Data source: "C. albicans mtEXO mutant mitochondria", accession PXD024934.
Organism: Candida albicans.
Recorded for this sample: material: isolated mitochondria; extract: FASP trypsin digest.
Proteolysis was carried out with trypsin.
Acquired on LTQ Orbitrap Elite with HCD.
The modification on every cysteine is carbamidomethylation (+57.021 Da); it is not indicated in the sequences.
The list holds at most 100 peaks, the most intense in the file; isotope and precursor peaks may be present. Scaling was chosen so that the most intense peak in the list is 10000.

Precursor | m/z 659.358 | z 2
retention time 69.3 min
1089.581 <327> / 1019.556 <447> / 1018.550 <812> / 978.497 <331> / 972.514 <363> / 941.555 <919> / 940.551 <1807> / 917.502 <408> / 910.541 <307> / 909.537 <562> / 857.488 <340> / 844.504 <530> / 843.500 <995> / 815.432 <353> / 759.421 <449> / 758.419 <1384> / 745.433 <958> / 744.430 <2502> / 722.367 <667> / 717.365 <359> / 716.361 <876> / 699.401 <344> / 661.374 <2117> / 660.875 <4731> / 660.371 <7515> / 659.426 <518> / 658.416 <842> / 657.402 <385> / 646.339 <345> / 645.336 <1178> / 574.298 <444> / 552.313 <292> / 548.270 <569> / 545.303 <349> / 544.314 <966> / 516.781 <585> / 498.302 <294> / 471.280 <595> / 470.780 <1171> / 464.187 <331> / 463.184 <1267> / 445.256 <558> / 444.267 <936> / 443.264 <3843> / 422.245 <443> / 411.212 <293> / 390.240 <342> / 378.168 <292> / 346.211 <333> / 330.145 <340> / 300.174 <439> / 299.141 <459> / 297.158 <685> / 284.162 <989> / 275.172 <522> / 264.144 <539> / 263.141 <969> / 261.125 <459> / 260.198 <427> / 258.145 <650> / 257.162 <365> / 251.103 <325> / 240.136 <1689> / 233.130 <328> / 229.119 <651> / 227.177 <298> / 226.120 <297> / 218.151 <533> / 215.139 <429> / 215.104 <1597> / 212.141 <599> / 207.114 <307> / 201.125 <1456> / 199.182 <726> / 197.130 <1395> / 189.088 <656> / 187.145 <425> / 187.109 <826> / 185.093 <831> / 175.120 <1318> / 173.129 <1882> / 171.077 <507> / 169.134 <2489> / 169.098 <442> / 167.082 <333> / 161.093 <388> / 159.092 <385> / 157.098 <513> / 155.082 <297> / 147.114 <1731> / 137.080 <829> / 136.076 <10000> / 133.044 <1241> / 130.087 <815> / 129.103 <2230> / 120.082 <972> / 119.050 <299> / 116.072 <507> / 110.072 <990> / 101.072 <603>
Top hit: VDYPVSLTPAQK
Probability: 0.99
Mods: none | Formula: C60H96N14O19 | Intensity explained: 40% | Backbone bonds with an ion: 10 of 11 | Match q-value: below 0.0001 | From protein: Type II HSP40 co-chaperone (SIS1, Q59V92) | Position in protein: 325-336 | Taxon: Candida albicans
Interpreted peaks: 101.07 Imm-Q | 129.10 y1-H2O | 130.09 y1-NH3 | 136.08 Imm-Y | 137.08 Imm-Y+i | 147.11 y1 | 187.11 a2 | 215.10 b2 | 257.16 y2-H2O | 258.15 y2-NH3 | 275.17 y2 | 284.16 PVS internal | 297.16 PAQ internal | 346.21 y3 | 378.17 b3 | 443.26 y4 | 444.27 y4+i | 470.78 y9^2 | 471.28 y9^2+i | 544.31 y5 | 552.31 y10^2 | 657.40 y6 | 744.43 y7 | 745.43 y7+i | 843.50 y8 | 844.50 y8+i | 940.55 y9 | 941.56 y9+i | 972.51 b9